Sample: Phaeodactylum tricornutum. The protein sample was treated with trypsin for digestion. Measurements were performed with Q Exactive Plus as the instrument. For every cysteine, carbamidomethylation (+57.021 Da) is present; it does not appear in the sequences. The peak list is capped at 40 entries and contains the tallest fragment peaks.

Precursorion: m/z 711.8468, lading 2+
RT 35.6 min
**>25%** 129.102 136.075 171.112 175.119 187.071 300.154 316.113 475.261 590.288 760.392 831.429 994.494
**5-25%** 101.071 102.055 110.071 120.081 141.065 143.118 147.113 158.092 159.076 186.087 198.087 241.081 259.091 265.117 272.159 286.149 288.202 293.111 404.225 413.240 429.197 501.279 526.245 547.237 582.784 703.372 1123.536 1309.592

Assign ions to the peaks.
101.071 -> immonium Q, 102.055 -> immonium E, 136.075 -> immonium Y, 143.118 -> a2, 158.092 -> y1-NH3, 159.076 -> internal GE-CO, 171.112 -> b2, 175.119 -> y1, 187.071 -> internal GE, 241.081 -> internal EE-H2O, 259.091 -> internal EE, 265.117 -> internal EY-CO, 272.159 -> a3, 286.149 -> y2-NH3, 293.111 -> internal EY, 300.154 -> b3, 316.113 -> internal GEE, 404.225 -> y3, 429.197 -> b4, 475.261 -> y4, 590.288 -> y5, 703.372 -> y6, 760.392 -> y7, 831.429 -> y8, 994.494 -> y9, 1123.536 -> y10, 1309.592 -> y12

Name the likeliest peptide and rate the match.
LGEEYAGIDATQR
Probability correct: 0.99